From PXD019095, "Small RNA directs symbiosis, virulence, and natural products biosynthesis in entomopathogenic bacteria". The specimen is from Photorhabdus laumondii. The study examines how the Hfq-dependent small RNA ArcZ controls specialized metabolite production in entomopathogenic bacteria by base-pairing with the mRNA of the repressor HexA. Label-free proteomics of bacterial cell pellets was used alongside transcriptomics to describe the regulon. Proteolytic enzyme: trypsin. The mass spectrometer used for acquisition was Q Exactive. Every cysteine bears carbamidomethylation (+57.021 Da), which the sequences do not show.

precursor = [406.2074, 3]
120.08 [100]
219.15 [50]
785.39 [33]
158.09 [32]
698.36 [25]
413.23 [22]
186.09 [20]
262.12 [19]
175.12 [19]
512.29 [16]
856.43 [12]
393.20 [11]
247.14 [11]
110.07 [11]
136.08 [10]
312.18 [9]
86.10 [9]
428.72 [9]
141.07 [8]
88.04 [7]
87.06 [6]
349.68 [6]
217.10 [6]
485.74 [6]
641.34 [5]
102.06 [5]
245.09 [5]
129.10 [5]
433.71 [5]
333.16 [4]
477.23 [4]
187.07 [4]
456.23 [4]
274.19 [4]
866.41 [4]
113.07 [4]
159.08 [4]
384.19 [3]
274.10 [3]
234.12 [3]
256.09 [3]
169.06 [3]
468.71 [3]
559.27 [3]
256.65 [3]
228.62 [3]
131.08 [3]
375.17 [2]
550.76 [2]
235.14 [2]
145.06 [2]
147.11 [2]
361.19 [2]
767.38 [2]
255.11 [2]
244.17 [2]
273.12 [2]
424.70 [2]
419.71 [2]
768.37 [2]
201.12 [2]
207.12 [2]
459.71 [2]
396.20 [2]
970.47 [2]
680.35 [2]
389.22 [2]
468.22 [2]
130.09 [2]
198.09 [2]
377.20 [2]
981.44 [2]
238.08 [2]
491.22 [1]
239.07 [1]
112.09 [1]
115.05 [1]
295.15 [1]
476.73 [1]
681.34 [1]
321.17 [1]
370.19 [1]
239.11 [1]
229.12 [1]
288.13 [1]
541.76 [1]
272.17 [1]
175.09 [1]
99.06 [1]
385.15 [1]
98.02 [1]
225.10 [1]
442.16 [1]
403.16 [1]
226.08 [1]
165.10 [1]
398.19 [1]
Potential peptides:
1) VFNASGEVTHR | 0.99
Mods: none | Formula: C52H81N17O17 | Theoretical neutral mass: 1215.5996 Da | Explained intensity: 82% | Organism: Photorhabdus laumondii | Measured neutral mass: 1215.600 Da
Assigned peaks: y1 at 175.12 | y2 at 312.18 | y3 at 413.23 | y3++ at 207.12 | y4 at 512.29 | y4++ at 256.65 | y5 at 641.34 | y5++ at 321.17 | y6 at 698.36 | y6++ at 349.68 | y7 at 785.39 | y7++ at 393.20 | y8 at 856.43 | y8++ at 428.72 | y9 at 970.47 | y9++ at 485.74 | y10++ at 559.27 | b2 at 247.14 | b3 at 361.19 | y1-NH3 at 158.09 | y2-NH3 at 295.15 | y3-NH3 at 396.20 | y6-H2O at 680.35 | y6-NH3 at 681.34 | y7-H2O at 767.38 | y7-NH3 at 768.37 | y7-H2O++ at 384.19 | y8-H2O++ at 419.71 | y9-H2O++ at 476.73 | y9-NH3++ at 477.23 | y10-NH3++ at 550.76 | a2 at 219.15 | internal AS-CO at 131.08 | internal AS-H2O at 141.07 | internal SG at 145.06 | internal AS at 159.08 | internal GE-H2O at 169.06 | internal NA at 186.09 | internal GE at 187.07 | internal VT at 201.12 | internal EV at 229.12 | internal FN-CO at 234.12 | internal TH at 239.11 | internal NAS-H2O at 255.11 | internal SGE-H2O at 256.09 | internal FN at 262.12 | internal NAS at 273.12 | internal SGE at 274.10 | internal FNA at 333.16 | Imm-N at 87.06 | Imm-E at 102.06 | Imm-H at 110.07 | Imm-R-NH3 at 112.09 | Imm-F at 120.08